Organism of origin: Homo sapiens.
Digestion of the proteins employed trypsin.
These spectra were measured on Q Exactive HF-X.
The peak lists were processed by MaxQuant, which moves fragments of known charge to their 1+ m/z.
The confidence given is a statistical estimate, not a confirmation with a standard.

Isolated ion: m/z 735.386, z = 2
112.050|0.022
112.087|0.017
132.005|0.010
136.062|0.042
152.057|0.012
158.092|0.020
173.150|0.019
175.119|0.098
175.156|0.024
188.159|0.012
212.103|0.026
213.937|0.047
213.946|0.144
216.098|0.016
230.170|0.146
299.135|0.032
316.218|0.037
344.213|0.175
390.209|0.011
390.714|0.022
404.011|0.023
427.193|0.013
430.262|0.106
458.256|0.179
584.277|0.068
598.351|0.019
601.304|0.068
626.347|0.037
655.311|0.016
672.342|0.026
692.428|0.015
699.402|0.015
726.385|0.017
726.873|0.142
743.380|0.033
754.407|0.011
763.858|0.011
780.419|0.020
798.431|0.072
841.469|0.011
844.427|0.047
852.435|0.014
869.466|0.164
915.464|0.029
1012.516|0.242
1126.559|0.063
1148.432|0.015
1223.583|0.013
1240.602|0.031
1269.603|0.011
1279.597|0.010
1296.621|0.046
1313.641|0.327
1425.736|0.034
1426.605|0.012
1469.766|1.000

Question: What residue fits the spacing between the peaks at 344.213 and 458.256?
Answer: Between the peaks lies a gap of 114.043, matching asparagine (N), for which the residue mass is 114.043.

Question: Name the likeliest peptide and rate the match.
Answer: [TMT6plex]-NNPATAAPNSQR
Reliability: secure
Also possible: n/a

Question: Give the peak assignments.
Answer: 175.119 is y1, 390.209 is y3, 601.304 is y5, 672.342 is y6, 743.380 is y7, 844.427 is y8, 915.464 is y9, 1012.516 is y10, 1126.559 is y11, 344.213 is b1, 458.256 is b2, 626.347 is b4, 798.431 is b6, 869.466 is b7, 158.092 is y1-NH3, 584.277 is y5-NH3, 655.311 is y6-NH3, 780.419 is b6-H2O, 852.435 is b7-NH3, 316.218 is a1, 430.262 is a2, 598.351 is a4, 841.469 is a7, 726.385 is prec-H2O++, 726.873 is prec-NH3++, 1469.766 is prec, 212.103 is internal NP, 216.098 is internal SQ, 299.135 is internal PNS, 427.193 is internal PNSQ, 112.087 is Imm-R-NH3, 230.170 is cleaved tag